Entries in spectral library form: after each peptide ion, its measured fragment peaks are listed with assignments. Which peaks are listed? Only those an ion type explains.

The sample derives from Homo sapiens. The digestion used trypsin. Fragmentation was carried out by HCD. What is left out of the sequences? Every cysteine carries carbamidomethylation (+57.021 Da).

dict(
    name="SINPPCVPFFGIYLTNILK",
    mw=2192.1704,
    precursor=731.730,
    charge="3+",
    moz=np.array([173.128,201.123,216.097,249.159,260.197,277.156,315.164,329.181,355.144,442.266,449.219,454.211,487.324,588.371,698.331,701.463,751.348,768.374,864.519,977.599,1034.633,1181.714,1328.739,1329.735,1425.809]),
    i=np.array([0.60,0.31,0.14,0.14,0.23,0.09,0.09,0.25,0.10,0.10,0.09,0.43,0.12,0.51,0.13,0.49,0.09,0.43,1.00,0.09,0.39,0.20,0.11,0.11,0.11]),
    annotation=["a(2)+","b(2)+","internal-TN","internal-IY-CO","y(2)+","internal-IY","b(3)+","internal-LTN","internal-PPC","internal-LTNI","internal-PFFG","internal-PPCV","y(4)+","y(5)+","internal-PPCVPF","y(6)+","b(7)-NH3+","b(7)+","y(7)+","y(8)+","y(9)+","y(10)+","y(11)+","y(11)+ M+1","y(12)+"]
)
Posterior probability: 99%

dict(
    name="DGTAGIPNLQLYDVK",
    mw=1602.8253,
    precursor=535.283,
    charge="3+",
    moz=np.array([129.102,130.087,136.076,143.118,147.113,171.112,183.149,211.144,212.103,242.149,246.181,256.093,274.103,325.187,327.129,361.210,384.150,392.180,402.162,497.235,524.271,637.355,748.386,765.423]),
    i=np.array([0.66,0.35,0.84,1.00,0.60,0.18,0.36,0.16,0.82,0.16,0.68,0.27,0.15,0.30,0.16,0.18,0.25,0.25,0.16,0.45,0.30,0.44,0.20,0.19]),
    annotation=["y(1)-H2O+","y(1)-NH3+","imm(Y)","internal-GI-CO","y(1)+","internal-GI","internal-IP-CO","internal-IP","internal-PN","internal-LQ","y(2)+","b(3)-H2O+","b(3)+","internal-IPN","b(4)-H2O+","y(3)+","b(5)-H2O+","internal-LYD","b(5)+","b(6)-H2O+","y(4)+","y(5)+","y(6)-NH3+","y(6)+"]
)
Posterior probability: 99%